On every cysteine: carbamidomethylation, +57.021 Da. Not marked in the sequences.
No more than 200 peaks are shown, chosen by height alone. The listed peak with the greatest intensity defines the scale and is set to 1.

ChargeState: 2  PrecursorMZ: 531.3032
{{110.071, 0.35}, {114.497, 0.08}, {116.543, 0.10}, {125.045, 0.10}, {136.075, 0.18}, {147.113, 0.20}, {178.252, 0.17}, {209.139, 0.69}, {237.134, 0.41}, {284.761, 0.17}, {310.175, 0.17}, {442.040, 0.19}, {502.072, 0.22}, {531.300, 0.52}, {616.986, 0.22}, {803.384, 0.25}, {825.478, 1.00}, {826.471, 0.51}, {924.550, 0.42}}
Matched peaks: 147.113 y1+, 310.175 y2+, 825.478 y7+, 924.550 y8+, 237.134 b2+, 209.139 a2+, 531.300 p++, 110.071 immonium H, 136.075 immonium Y
Likeliest peptide: HVLTSITYK
Probability: 0.98
Theoretical neutral mass: 1060.5917 Da | Precursor mass error: +0.1 ppm | Explained intensity: 66% | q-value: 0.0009 | Precursor neutral mass: 1060.592 Da | Residues whose order the peaks leave open: L3-T7

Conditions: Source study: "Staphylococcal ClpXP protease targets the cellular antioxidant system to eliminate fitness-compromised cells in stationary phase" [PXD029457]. Sample source (organism): Staphylococcus aureus. Proteins were proteolysed with trypsin. Note that the instrument was Orbitrap Fusion Lumos.